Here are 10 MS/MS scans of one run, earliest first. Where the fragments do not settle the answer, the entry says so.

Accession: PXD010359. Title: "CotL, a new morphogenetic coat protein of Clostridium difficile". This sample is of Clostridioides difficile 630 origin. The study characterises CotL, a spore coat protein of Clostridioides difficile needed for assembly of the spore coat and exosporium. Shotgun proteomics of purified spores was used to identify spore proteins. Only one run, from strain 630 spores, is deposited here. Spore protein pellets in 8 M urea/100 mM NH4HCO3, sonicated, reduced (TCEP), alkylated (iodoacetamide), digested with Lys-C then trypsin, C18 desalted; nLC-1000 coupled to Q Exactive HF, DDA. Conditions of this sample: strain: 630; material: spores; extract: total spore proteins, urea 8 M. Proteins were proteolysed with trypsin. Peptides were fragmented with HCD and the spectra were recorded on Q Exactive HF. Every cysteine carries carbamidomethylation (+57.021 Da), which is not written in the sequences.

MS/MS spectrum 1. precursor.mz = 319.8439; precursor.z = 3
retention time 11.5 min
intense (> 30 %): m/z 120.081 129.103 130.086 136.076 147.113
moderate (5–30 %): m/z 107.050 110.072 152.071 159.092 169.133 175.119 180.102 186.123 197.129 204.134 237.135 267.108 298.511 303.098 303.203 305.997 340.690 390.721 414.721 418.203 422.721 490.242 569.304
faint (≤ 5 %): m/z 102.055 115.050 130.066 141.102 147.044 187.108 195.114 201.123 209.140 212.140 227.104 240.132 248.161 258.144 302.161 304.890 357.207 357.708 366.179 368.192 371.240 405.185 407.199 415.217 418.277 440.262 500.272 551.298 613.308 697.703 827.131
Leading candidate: LM[Oxidation]KEHVGK
How sure: 95%
Not ruled out: none found
Protein match: Deoxyribose-phosphate aldolase (deoC, Q18C22)
Peak annotations: 129.10 [y1-H2O] | 130.09 [y1-NH3] | 147.11 [y1] | 204.13 [y2] | 197.13 [b2-CH4SO] | 110.07 [immonium H] | 390.72 [y7-CH4SO++] | 303.20 [y3] | 569.30 [y5] | 186.12 [y2-H2O] | 298.51 [precursor-CH4SO+++] | 340.69 [y6-NH3++] | 422.72 [y7++] | 102.06 [immonium E] | 187.11 [y2-NH3] | 551.30 [y5-H2O] | 366.18 [internal EHV] | 440.26 [y4] | 195.11 [b3++]

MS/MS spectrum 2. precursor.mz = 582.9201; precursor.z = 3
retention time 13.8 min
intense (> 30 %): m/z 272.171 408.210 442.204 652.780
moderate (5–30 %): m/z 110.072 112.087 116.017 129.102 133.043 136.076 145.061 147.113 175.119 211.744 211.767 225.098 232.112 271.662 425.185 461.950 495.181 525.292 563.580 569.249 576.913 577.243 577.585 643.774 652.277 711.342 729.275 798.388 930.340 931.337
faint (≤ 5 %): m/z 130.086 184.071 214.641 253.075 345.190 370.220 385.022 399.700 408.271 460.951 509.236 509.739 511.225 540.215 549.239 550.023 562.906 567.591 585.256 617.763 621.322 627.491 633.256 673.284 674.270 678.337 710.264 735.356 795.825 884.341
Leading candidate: not identified

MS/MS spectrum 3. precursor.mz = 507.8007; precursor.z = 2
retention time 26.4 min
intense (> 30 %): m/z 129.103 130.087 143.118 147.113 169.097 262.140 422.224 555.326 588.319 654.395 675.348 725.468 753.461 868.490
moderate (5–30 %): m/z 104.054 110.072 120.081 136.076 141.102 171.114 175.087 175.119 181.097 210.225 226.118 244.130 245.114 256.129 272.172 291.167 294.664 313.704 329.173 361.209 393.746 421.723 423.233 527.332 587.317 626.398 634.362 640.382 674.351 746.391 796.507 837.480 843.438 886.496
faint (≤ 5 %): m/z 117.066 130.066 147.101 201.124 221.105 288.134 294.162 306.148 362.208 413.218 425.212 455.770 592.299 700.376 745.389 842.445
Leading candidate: IDRGIVVDK
How sure: 90%
Not ruled out: none found
Protein match: Oxidoreductase (CD630_16230, Q186H7)
Peak annotations: 129.10 [y1-H2O] | 147.11 [y1] | 868.49 [b8] | 654.40 [b6] | 262.14 [y2] | 130.09 [y1-NH3] | 753.46 [b7] | 725.47 [a7] | 555.33 [b5] | 626.40 [a6] | 244.13 [y2-H2O] | 361.21 [y3] | 393.75 [y7++] | 527.33 [a5] | 245.11 [y2-NH3] | 425.21 [b4-NH3] | 201.12 [a2]
Likely interfering peptide: GLPASPGAASGK (2+), giving 171.11 [b2] | 291.17 [y3] | 587.32 [y7] | 674.35 [y8] | 745.39 [y9]

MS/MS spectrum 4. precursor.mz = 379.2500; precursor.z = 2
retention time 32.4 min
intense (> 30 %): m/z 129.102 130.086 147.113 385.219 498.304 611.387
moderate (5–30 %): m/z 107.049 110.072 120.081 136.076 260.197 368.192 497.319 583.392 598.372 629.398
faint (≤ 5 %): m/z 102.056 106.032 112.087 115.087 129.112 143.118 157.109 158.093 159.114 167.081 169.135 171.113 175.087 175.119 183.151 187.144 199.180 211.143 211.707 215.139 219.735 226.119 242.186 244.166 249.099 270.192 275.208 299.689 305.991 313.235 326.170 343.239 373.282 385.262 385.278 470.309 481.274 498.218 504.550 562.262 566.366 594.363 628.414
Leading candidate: no confident match

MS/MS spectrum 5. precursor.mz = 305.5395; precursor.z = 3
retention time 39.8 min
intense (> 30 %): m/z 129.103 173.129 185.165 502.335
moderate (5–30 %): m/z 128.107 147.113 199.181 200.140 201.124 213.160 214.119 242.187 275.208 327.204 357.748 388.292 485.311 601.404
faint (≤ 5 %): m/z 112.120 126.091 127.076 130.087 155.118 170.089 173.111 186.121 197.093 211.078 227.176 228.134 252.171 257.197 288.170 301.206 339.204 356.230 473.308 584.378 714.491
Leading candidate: SLLVNLKK
How sure: 95%
Not ruled out: none found
Protein match: Large ribosomal subunit protein uL2 (rplB, Q18CG3)
Peak annotations: 173.13 [a2] | 185.17 [internal LV-CO] | 129.10 [y1-H2O] | 502.34 [y4] | 601.40 [y5] | 275.21 [y2] | 214.12 [internal VN] | 200.14 [internal NL-CO] | 199.18 [internal LL-CO] | 242.19 [internal LK] | 201.12 [b2] | 213.16 [internal LV] | 147.11 [y1] | 327.20 [internal LVN] | 485.31 [y4-NH3] | 388.29 [y3] | 357.75 [y6++] | 130.09 [y1-NH3] | 228.13 [internal NL] | 257.20 [y2-H2O] | 301.21 [y5++] | 227.18 [internal LL] | 356.23 [internal NLK] | 714.49 [y6] | 584.38 [y5-NH3]

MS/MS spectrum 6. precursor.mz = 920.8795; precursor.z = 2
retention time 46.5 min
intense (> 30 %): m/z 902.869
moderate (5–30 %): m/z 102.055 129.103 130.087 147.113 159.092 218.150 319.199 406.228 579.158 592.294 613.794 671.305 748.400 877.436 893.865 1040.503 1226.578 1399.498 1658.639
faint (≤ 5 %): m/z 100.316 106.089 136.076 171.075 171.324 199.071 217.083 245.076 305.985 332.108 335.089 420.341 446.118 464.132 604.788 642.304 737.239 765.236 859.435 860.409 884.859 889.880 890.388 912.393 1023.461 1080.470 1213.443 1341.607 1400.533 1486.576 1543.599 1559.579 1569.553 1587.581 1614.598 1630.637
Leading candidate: no reliable match

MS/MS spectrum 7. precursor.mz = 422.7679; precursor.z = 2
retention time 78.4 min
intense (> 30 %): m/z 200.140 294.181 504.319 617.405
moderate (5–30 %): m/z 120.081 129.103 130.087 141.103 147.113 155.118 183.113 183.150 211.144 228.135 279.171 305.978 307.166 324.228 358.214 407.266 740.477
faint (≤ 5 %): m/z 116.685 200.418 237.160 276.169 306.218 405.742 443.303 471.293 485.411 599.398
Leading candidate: NILPLFK
How sure: 95%
Not ruled out: none found
Protein match: Stage V sporulation protein T (spoVT, Q180Z9)
Peak annotations: 200.14 [a2] | 504.32 [y4] | 294.18 [y2] | 617.41 [y5] | 211.14 [internal LP] | 183.15 [internal LP-CO] | 129.10 [y1-H2O] | 228.14 [b2] | 147.11 [y1] | 358.21 [internal PLF] | 324.23 [internal ILP] | 407.27 [y3] | 120.08 [immonium F] | 130.09 [y1-NH3] | 276.17 [y2-H2O]

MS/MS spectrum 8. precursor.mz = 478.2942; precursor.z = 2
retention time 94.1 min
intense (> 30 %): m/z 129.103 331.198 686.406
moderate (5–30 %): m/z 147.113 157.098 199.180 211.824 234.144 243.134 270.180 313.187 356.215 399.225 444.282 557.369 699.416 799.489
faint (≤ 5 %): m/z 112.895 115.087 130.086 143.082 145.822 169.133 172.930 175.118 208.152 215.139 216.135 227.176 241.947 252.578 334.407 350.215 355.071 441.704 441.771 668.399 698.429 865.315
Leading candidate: no peptide assigned

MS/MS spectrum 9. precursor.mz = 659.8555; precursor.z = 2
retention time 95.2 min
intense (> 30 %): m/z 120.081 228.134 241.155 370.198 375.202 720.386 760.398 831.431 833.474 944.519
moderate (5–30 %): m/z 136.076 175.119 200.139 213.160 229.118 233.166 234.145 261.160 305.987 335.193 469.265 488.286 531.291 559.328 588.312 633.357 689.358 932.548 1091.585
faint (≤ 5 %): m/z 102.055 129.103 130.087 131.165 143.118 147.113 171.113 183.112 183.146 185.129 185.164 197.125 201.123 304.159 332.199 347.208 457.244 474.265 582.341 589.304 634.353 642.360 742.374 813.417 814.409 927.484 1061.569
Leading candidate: no confident match

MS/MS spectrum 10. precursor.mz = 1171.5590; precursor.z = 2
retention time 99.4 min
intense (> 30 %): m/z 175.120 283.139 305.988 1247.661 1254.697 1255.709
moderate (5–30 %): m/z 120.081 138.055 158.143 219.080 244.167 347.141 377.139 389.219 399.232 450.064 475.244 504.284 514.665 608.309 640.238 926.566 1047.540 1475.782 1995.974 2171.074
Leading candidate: AM[Oxidation]QPFFEDISLEDLTTVVDR
How sure: 85%
Not ruled out: none found
Peak annotations: 1247.66 [y11] | 175.12 [y1] | 219.08 [b2] | 1995.97 [y17] | 1475.78 [y13] | 347.14 [b3] | 1047.54 [y9] | 389.22 [y3] | 120.08 [immonium F]